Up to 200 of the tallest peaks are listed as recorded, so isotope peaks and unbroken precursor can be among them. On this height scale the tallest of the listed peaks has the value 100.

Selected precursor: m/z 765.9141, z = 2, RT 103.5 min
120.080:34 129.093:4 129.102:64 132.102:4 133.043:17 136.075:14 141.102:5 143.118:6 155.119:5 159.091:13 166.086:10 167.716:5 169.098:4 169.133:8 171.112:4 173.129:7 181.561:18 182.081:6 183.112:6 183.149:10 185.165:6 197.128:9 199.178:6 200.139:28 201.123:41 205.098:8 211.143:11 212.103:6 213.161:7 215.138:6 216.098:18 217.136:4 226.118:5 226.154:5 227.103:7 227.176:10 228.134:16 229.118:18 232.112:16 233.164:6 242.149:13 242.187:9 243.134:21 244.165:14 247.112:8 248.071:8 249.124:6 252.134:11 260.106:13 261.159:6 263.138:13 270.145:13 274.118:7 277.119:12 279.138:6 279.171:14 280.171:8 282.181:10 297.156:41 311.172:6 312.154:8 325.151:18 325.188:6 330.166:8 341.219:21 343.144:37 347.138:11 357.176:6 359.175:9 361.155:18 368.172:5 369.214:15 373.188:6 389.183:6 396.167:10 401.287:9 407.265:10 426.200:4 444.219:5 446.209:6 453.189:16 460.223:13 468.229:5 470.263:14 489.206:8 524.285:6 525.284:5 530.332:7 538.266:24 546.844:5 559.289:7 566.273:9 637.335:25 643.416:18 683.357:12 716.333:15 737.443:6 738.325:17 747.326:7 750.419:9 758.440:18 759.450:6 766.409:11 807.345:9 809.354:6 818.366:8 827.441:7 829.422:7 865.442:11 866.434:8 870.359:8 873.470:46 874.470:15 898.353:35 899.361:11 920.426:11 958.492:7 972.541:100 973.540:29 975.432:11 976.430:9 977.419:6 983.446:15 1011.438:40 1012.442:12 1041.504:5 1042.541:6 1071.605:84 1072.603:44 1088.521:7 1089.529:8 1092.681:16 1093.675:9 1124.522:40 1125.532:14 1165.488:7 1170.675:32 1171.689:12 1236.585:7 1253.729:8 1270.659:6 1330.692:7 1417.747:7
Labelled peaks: y1 132.10 | y3 401.29 | y4 530.33 | y5 643.42 | y6 758.44 | y7 873.47 | y8 972.54 | y9 1071.61 | y10 1170.68 | y11 1330.69 | y12 1417.75 | b2 201.12 | b3 361.16 | b4 460.22 | b5 559.29 | y2-H2O 227.18 | b2-H2O 183.11 | b3-H2O 343.14 | a2 173.13 | int(SC[Carbamidomethyl]V) 347.14 | int(C[Carbamidomethyl]VV) 359.18 | int(SC[Carbamidomethyl]VV) 446.21 | imm C(cam) 133.04 | y6 iso1 759.45 | y7 iso1 874.47 | y8 iso1 973.54 | y9 iso1 1072.60
Candidates, best first:
1. LSC[Carbamidomethyl]VVVDDIERLL | high, 99%
Modified residues: carbamidomethylation on C3
Elemental formula: C66H115N17O22S
Theoretical neutral mass: 1529.8123 Da
Explained intensity: 32%
Bonds covered: 11 of 12
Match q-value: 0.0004
Source protein: Vesicle-fusing ATPase (NSF, P46459)
Species: Homo sapiens
Observed mass: 1529.814 Da
Order not shown by the fragments: R11-L12

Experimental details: Material from Homo sapiens was analysed. Digested with chymotrypsin. Fragment spectra were generated by HCD and measured on Orbitrap Eclipse.